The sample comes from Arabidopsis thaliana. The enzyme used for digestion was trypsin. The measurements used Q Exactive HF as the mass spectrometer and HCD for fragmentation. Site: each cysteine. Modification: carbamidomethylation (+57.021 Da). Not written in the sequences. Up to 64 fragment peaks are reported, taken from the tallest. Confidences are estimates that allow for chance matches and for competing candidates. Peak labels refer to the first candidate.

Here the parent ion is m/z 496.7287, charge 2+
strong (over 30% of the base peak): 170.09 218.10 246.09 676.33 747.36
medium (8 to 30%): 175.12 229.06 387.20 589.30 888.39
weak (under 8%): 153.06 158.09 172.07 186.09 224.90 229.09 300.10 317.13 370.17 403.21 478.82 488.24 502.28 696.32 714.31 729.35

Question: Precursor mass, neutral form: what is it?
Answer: With 1.00728 as the proton mass, (m/z − 1.00728) × 2 = 991.443 Da.

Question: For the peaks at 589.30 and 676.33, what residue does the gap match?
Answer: The residue mass of serine (S) is 87.03, which matches the gap of 87.03.

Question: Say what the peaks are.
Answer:
y1: 175.12
y3: 387.20
y5: 589.30
y6: 676.33
y7: 747.36
b2: 246.09
b3: 317.13
y1-17: 158.09
y3-17: 370.17
y7-18: 729.35
b2-17: 229.06
b3-17: 300.10
a2: 218.10

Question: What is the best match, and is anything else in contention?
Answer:
* NMASTTPDR (99%)

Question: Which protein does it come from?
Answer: Non-specific lipid-transfer protein 2 (LTP2, Q9S7I3), residues 62 to 70 (not unique: other genes encoding it, 1).